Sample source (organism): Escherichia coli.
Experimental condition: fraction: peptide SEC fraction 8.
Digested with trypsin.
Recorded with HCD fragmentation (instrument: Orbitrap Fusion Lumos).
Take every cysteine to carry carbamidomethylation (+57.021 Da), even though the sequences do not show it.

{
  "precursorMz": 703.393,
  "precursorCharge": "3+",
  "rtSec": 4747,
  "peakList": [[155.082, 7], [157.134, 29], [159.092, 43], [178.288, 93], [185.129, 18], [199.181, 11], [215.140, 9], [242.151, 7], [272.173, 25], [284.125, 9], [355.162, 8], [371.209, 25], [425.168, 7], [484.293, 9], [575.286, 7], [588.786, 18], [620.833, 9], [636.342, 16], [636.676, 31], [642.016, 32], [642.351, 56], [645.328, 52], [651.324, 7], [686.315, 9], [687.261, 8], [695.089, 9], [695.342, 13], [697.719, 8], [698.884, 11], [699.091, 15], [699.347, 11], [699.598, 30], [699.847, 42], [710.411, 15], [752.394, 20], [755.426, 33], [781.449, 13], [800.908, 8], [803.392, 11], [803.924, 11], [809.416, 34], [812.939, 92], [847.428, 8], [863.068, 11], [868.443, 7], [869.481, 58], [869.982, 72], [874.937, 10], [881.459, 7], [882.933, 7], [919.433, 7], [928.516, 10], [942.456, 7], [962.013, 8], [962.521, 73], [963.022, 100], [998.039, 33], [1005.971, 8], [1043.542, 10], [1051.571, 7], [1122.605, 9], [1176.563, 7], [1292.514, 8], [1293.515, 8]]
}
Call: LAWLDLRPLNIDDNALQK (good, 90%)
Modified residues: none; Theoretical neutral mass: 2107.1426 Da; Matched intensity: 51%; Species: Escherichia coli; Observed mass: 2107.157 Da
Annotated peaks:
157.134,a2
159.092,immonium W
185.129,b2
371.209,b3
484.293,b4
620.833,y11 2+
642.016,y16 3+
642.351,y16 3+ isotope
697.719,parent-NH3 3+
698.884,y12 2+
755.426,y13 2+
803.392,y7
812.939,y14 2+
869.481,y15 2+
869.982,y15 2+ isotope
962.521,y16 2+
963.022,y16 2+ isotope
998.039,y17 2+